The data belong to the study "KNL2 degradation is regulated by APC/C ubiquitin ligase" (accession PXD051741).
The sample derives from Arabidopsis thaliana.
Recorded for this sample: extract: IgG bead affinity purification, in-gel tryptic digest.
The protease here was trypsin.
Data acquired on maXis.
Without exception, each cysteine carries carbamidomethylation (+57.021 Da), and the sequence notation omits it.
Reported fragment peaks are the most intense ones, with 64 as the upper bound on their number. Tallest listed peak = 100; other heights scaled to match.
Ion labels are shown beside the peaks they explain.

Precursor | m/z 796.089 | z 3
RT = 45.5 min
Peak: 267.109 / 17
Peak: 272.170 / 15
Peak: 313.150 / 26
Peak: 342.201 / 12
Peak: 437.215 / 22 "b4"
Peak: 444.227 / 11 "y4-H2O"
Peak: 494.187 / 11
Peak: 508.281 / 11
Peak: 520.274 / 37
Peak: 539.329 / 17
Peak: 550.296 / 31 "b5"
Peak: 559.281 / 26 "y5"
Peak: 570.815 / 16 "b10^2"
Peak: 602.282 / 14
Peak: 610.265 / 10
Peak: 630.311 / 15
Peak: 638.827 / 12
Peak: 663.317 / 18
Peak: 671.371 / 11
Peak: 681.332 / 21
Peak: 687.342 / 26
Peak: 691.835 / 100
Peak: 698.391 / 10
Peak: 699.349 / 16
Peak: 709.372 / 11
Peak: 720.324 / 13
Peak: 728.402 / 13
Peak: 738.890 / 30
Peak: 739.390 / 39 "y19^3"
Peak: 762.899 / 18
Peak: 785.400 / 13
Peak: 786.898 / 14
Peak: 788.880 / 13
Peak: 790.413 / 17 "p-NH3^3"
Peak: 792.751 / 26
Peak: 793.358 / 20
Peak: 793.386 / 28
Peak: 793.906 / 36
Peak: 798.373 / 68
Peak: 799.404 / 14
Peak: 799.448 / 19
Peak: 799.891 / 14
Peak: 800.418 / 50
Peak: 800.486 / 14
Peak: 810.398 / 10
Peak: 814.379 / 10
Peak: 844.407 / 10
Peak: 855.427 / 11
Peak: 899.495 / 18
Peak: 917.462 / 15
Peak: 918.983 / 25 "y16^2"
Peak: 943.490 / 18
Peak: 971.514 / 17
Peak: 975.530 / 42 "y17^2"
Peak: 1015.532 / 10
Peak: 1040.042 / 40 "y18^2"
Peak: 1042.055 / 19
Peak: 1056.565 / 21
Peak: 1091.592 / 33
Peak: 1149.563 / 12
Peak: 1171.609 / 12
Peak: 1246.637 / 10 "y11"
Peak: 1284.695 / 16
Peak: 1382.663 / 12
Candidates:
1. VAHEIFSSLRPYTLNVPEASR (very likely)
PTMs: none; Molecular formula: C107H168N30O32; Theoretical neutral mass: 2385.2441 Da; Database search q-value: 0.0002; Order not shown by the fragments: V1-A2, F6-R10, P11-V16, P17-R21